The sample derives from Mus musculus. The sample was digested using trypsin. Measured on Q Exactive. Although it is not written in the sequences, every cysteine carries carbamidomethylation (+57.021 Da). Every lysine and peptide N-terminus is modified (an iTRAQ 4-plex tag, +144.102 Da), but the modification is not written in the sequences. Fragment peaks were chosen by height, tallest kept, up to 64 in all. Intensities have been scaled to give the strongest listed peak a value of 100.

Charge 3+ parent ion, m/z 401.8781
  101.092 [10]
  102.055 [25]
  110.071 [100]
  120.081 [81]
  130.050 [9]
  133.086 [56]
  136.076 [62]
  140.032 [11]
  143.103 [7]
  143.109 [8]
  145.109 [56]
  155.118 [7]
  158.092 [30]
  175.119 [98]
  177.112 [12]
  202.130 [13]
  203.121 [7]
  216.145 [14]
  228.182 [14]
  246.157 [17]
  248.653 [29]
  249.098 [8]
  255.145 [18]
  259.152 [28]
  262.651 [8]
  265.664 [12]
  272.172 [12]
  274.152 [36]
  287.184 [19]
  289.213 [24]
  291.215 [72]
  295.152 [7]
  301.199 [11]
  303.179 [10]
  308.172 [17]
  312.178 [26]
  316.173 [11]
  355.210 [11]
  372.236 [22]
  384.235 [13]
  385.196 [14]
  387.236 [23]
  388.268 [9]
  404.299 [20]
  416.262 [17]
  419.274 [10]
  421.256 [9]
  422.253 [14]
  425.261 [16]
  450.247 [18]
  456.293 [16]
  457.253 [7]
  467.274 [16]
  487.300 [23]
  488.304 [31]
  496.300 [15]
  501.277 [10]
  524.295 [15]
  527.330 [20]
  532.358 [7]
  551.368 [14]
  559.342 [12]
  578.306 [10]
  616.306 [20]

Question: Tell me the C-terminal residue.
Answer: Arginine [R].

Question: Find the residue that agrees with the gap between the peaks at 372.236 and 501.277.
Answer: Measured gap 129.041 versus residue mass 129.043: a match to glutamate (E).

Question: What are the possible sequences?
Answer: NIEDYIHR
Certainty: 99%

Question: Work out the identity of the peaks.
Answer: 102.055 Imm-E | 110.071 Imm-H | 136.076 Imm-Y | 145.109 whole tag | 158.092 y1-NH3 | 175.119 y1 | 259.152 b1 | 295.152 y2-NH3 | 312.178 y2 | 355.210 b2-NH3 | 372.236 b2 | 425.261 y3 | 501.277 b3 | 616.306 b4

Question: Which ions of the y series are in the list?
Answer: y1, y2 and y3.

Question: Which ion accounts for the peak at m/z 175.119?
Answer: The identity of the m/z 175.119 peak is y1: the last residue (R), charge 1+.

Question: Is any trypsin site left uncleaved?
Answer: Zero missed sites.

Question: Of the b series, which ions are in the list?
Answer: b1, b2, b3 and b4.